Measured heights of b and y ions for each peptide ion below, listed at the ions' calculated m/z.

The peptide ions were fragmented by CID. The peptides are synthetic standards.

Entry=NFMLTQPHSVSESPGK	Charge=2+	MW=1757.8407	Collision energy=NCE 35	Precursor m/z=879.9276
  Peak m/z          I        ion
================================
   262.119         20         b2
   301.187         50         y3
   388.219         60         y4
   393.159        170         b3
   506.243         60         b4
   512.757         10     y10 2+
   517.262         10         y5
   604.294        110         y6
   607.291         50         b5
   627.310         20     y12 2+
   683.852         60     y13 2+
   703.362         40         y7
   735.349         50         b6
   749.372        130     y14 2+
   790.394         90         y8
   822.906         40     y15 2+
   927.453         50         y9
   969.461         50         b8
  1024.506        999        y10
  1056.493         30         b9
  1152.564        120        y11
  1155.562         80        b10
  1242.594         20        b11
  1253.612        280        y12
  1366.696        120        y13
  1371.636        100        b12
  1458.668        130        b13
  1497.737         30        y14

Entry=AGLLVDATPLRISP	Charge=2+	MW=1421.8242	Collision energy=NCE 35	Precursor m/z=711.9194
  Peak m/z          I        ion
================================
   203.103         30         y2
   242.150         30         b3
   355.234         30         b4
   454.302        120         b5
   472.288         60         y4
   554.330        100     b11 2+
   569.329         50         b6
   585.372         20         y5
   591.348         20     y11 2+
   610.872        140     b12 2+
   640.366        210         b7
   647.890         40     y12 2+
   654.388        999     b13 2+
   676.401        100     y13 2+
   682.425        440         y6
   741.414        150         b8
   783.472        130         y7
   838.467         20         b9
   854.509         80         y8
   951.551         50        b10
   969.536        180         y9
  1068.605         60        y10
  1107.652         80        b11
  1220.736        230        b12
  1294.773         10        y12
  1307.768        190        b13

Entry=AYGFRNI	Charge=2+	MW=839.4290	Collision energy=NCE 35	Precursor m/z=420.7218
  Peak m/z          I        ion
================================
   132.102         21         y1
   235.108        291         b2
   292.129         42         b3
   303.672         10      y5 2+
   355.174         83      b6 2+
   385.203         94      y6 2+
   402.246         62         y3
   439.198         10         b4
   549.314         62         y4
   595.299         10         b5
   606.336        999         y5
   709.342         83         b6

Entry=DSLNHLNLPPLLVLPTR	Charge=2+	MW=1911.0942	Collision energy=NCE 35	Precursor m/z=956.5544
  Peak m/z          I        ion
================================
   373.219         40         y3
   486.303         60         y4
   567.252         60         b5
   585.372         30         y5
   680.336        130         b6
   698.456         40         y6
   741.961         60     y13 2+
   794.379        120         b7
   798.983         30     y14 2+
   855.525         30     y15 2+
   899.041        120     y16 2+
   907.463        420         b8
   908.593         70         y8
  1005.646        999         y9
  1118.730        180        y10
  1214.653         20        b11
  1232.772        370        y11
  1327.737         20        b12
  1345.857        170        y12
  1426.805         60        b13
  1482.916         20        y13
  1539.889         80        b14

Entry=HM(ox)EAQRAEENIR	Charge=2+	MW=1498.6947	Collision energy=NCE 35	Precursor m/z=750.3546
  Peak m/z          I        ion
================================
   285.102         59         b2
   288.203         44         y2
   385.174         59      b6 2+
   402.246        793         y3
   414.144         59         b3
   420.693         29      b7 2+
   485.181         15         b4
   531.289        999         y4
   543.786        602      y9 2+
   606.757        264     b10 2+
   608.307        264     y10 2+
   613.240         73         b5
   660.331        118         y5
   663.299        191     b11 2+
   681.825         73     y11 2+
   731.368        294         y6
   769.341         88         b6
   840.378         44         b7
   887.469         59         y7
   969.421        676         b8
  1015.528         44         y8
  1086.565        220         y9
  1098.463        500         b9
  1212.506         44        b10
  1215.608         29        y10
  1325.590        279        b11

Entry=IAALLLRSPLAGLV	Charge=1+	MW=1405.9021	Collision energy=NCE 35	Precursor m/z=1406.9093
  Peak m/z          I        ion
================================
   482.334        200         b5
   569.366        122         y6
   595.418        111         b6
   656.398         67         y7
   751.519        888         b7
   812.499        155         y8
   838.551        455         b8
   925.583         89         y9
   935.604         67         b9
  1038.667        133        y10
  1048.688        178        b10
  1119.725        211        b11
  1151.751         89        y11
  1176.746        300        b12
  1222.788        222        y12
  1289.830        999        b13
  1293.825         67        y13

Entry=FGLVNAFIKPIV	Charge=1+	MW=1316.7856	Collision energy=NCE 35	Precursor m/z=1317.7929
  Peak m/z          I        ion
================================
   417.250         30         b4
   456.318        110         y4
   531.293         60         b5
   569.402         70         y5
   602.330        150         b6
   716.471         70         y6
   749.398        340         b7
   787.508         50         y7
   862.482        999         b8
   901.551         70         y8
   990.577        380         b9
  1000.619         40         y9
  1087.630        190        b10
  1113.703         30        y10
  1200.714        639        b11

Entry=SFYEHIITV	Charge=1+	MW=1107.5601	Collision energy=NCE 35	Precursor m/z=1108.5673
  Peak m/z          I        ion
================================
   582.361         50         y5
   664.273        210         b5
   777.357        999         b6
   874.467         20         y7
   890.441        869         b7
   991.488        360         b8

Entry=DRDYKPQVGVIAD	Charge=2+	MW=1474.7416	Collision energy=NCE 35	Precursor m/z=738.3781
  Peak m/z          I        ion
================================
   272.135         67         b2
   318.166         22         y3
   387.162        222         b3
   388.190         44      b6 2+
   452.220         44      b7 2+
   463.769         44      y9 2+
   474.256         44         y5
   501.754        133      b8 2+
   530.265         67      b9 2+
   550.226        289         b4
   573.324         89         y6
   579.799        644     b10 2+
   636.341        999     b11 2+
   671.859        488     b12 2+
   678.321        999         b5
   680.865        755     y12 2+
   701.383        178         y7
   775.373         22         b6
   798.436        577         y8
   903.432        244         b7
   926.531         67         y9
  1002.500        311         b8
  1059.522         44         b9
  1089.594        244        y10
  1158.590        133        b10
  1204.621         44        y11
  1271.674         44        b11

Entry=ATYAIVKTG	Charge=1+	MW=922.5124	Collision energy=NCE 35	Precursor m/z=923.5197
  Peak m/z          I        ion
================================
   305.182         30         y3
   336.155         40         b3
   404.250         80         y4
   407.193        180         b4
   517.334         30         y5
   520.277        330         b5
   588.372         20         y6
   619.345        430         b6
   747.440        110         b7
   751.435         40         y7
   848.488        999         b8
   852.483         20         y8